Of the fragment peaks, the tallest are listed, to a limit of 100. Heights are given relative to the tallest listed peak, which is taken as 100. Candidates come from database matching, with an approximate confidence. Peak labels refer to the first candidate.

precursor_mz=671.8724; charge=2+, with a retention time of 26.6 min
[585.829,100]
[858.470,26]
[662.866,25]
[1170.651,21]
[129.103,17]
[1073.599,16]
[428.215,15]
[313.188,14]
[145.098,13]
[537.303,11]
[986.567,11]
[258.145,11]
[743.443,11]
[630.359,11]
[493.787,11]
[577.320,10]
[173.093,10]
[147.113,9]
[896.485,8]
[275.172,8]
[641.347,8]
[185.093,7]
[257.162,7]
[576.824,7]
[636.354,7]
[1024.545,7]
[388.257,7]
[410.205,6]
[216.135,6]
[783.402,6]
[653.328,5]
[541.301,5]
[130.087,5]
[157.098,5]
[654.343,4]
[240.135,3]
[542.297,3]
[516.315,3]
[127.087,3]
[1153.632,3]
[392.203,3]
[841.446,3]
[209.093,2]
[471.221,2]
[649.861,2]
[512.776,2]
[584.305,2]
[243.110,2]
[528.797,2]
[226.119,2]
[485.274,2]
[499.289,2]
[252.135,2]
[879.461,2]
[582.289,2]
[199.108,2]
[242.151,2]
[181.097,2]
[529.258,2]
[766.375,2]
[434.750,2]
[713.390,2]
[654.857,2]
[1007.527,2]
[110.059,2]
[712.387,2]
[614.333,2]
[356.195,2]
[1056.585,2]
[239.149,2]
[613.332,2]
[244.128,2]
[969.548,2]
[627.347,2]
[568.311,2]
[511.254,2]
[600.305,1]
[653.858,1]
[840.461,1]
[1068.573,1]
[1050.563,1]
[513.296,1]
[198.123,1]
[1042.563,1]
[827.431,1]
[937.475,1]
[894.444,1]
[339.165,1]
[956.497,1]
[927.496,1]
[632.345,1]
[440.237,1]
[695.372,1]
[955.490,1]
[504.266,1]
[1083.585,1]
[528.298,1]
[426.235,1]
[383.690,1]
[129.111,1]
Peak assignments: 147.113 y1 +K, 275.172 y2 +Q, 388.257 y3 +L, 516.315 y4 +Q, 630.359 y5 +N, 743.443 y6 +I, 858.470 y7 +D, 986.567 y8 +K, 493.787 y8^2+, 1073.599 y9 +S, 537.303 y9^2+, 1170.651 y10 +P, 585.829 y10^2+, 636.354 y11^2+ +T, 173.093 b2 +AT, 485.274 b5 +PSK, 600.305 b6 +D, 713.390 b7 +I, 827.431 b8 +N, 955.490 b9 +Q, 1068.573 b10 +L, 129.103 y1-H2O, 130.087 y1-NH3, 257.162 y2-H2O, 258.145 y2-NH3, 499.289 y4-NH3, 613.332 y5-NH3, 840.461 y7-H2O, 841.446 y7-NH3, 969.548 y8-NH3, 528.298 y9-H2O^2+, 1153.632 y10-NH3, 576.824 y10-H2O^2+, 577.320 y10-NH3^2+, 627.347 y11-H2O^2+, 252.135 b3-H2O, 339.165 b4-H2O, 582.289 b6-H2O, 695.372 b7-H2O, 937.475 b9-H2O, 1050.563 b10-H2O, 145.098 a2, 242.151 a3, 927.496 a9, 662.866 precursor-H2O^2+, 157.098 PS-CO internal, 181.097 TP-H2O internal, 185.093 PS internal, 198.123 SK-H2O internal, 199.108 TP internal, 216.135 SK internal, 243.110 NQ internal, 244.128 KD internal, 313.188 PSK internal, 356.195 INQ internal, 428.215 PSKD internal, 471.221 DINQ internal, 541.301 PSKDI internal, 956.497 b9 iso1
Peptide: ATPSKDINQLQK - 99%
Formula: C57H99N17O20; Theoretical neutral mass: 1341.7252 Da; Mass error: +3.7 ppm; Explained intensity: 81%; Source protein: Villin-like protein (VILL, O15195); Taxon: Homo sapiens; Precursor neutral mass: 1341.730 Da; Order taken from the database: none

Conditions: In terms of species, the sample is from Homo sapiens. Fragmentation: HCD.